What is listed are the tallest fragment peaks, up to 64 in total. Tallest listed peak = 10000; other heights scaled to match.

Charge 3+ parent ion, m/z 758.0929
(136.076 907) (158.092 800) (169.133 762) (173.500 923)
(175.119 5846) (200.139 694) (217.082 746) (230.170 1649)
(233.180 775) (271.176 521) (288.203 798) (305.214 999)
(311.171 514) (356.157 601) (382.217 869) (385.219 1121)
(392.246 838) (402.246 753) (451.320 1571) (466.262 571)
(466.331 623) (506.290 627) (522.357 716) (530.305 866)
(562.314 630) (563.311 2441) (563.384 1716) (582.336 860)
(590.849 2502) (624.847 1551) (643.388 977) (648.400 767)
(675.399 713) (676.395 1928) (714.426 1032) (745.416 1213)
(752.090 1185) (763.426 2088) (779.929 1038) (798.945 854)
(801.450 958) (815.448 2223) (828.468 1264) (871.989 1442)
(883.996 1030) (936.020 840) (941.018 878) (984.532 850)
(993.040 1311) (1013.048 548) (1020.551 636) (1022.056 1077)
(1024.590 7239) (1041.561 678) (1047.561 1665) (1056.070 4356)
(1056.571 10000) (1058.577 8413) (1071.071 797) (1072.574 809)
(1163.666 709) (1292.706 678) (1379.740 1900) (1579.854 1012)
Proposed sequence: (tmtpro)-SNGISISERPVNALQNLR - confident
Elemental formula: C90[13C]7H167N29[15N]2O31
Intensity explained: 55%
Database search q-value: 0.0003
Measured neutral mass: 2271.257 Da
Residues whose order the peaks leave open: I6-E8, P10-V11
Assigned peaks: 158.092 (y1-NH3); 175.119 (y1); 217.082 (int SE); 271.176 (y2-NH3); 288.203 (y2); 305.214 (cleaved tag); 311.171 (int PVN); 385.219 (y3-NH3); 392.246 (b1); 402.246 (y3); 506.290 (b2); 530.305 (y4); 563.311 (b3); 582.336 (y10-NH3(2+)); 590.849 (y10(2+)); 624.847 (b9(2+)); 643.388 (y5); 648.400 (a4); 676.395 (b4); 714.426 (y6); 745.416 (b5-H2O); 752.090 (p-H2O(3+)); 763.426 (b5); 779.929 (b12(2+)); 798.945 (y14(2+)); 815.448 (b13(2+)); 828.468 (y7); 871.989 (b14(2+)); 883.996 (y16(2+)); 936.020 (b15(2+)); 941.018 (y17(2+)); 984.532 (b16-NH3(2+)); 993.040 (b16(2+)); 1024.590 (y9); 1163.666 (y10-NH3); 1292.706 (y11-NH3); 1379.740 (y12-NH3); 1579.854 (y14-NH3)

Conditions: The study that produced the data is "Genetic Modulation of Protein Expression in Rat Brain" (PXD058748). Biological source: Rattus norvegicus. Sample details: material: whole brain. Enzymatic digestion was performed using trypsin. Peptides were fragmented with HCD and the spectra were recorded on Orbitrap Fusion.